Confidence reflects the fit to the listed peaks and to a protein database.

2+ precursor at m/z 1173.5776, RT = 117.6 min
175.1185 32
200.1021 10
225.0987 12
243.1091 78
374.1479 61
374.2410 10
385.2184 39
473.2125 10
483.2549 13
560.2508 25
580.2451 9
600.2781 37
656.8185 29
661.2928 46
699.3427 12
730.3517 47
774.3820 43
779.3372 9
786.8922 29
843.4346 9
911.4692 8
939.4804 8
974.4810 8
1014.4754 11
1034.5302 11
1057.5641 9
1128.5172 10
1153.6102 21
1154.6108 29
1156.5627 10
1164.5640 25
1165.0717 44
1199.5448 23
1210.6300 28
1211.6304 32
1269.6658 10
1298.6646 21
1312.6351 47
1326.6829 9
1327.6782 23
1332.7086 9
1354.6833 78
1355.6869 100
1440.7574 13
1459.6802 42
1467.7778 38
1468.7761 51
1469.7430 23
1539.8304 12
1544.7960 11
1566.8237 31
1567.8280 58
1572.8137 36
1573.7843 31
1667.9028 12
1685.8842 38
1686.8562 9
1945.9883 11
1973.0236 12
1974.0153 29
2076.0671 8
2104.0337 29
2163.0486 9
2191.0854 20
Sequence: RIDQGEWENALFILTSVMSH
Confidence in the match: confident
Molecular formula: C104H160N28O32S
Calculated mass: 2345.1474 Da
Precursor error: -2.9 ppm
Bond coverage: 14 of 19
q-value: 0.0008
Organism: Paracoccus denitrificans
Cleavage: one end was not made by the enzyme
Residues the ladder does not order: R1-D3, Q4-E6, W7-E8
Peak identities: 225.0987 (y2-H2O+), 243.1091 (y2+), 374.1479 (y3+), 374.2410 (internal-LFI), 385.2184 (b3+), 473.2125 (y4+), 560.2508 (y5+), 600.2781 (b10++), 656.8185 (b11++), 661.2928 (y6+), 699.3427 (b6+), 730.3517 (b12++), 774.3820 (y7+), 786.8922 (b13++), 843.4346 (b14++), 1014.4754 (b8+), 1034.5302 (y9+), 1128.5172 (b9+), 1164.5640 (precursor-H2O++), 1165.0717 (precursor-NH3++), 1199.5448 (b10+), 1312.6351 (b11+), 1332.7086 (y12+), 1459.6802 (b12+), 1685.8842 (b14+), 1973.0236 (b17+), 2076.0671 (a18+), 2104.0337 (b18+), 2191.0854 (b19+)

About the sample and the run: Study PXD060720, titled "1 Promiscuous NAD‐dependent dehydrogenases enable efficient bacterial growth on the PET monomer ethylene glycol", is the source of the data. Material from Paracoccus denitrificans SD1 was analysed. Conditions of this sample: material: cells. Protein digestion was performed with trypsin. Spectra from Orbitrap Exploris 480, fragmentation method HCD.